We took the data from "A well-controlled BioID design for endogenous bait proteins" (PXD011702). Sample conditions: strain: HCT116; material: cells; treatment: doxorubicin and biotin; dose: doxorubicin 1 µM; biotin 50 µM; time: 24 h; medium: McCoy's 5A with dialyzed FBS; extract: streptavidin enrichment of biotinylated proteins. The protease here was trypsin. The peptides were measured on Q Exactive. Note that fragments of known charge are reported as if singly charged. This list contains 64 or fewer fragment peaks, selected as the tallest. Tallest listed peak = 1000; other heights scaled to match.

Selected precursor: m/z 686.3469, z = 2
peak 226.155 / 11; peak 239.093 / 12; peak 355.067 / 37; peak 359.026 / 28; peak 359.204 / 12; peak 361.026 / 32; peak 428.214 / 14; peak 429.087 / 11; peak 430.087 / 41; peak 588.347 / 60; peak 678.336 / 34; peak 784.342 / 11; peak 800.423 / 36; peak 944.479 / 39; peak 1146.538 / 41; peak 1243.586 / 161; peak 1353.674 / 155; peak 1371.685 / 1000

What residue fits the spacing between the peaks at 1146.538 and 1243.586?
The match is proline (P): gap 97.048, residue mass 97.053.

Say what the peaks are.
precursor+ 1371.685, y12+ 1243.586, y5+ 588.347, y11+ 1146.538, y9+ 944.479, y7+ 800.423, b4+ 428.214, y3+ 359.204, b8+ 784.342, b2+ 226.155

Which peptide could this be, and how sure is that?
#1 KPSDGSPDTKPSR 99%

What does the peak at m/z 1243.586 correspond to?
Ion y12+ is the peak at m/z 1243.586: the last 12 residues (PSDGSPDTKPSR), charge 1+.

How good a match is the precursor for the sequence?
The m/z calculates to 686.3468, so the error is +0.2 ppm.

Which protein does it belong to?
Proline-rich protein PRCC (PRCC, Q92733), residues 207 to 219.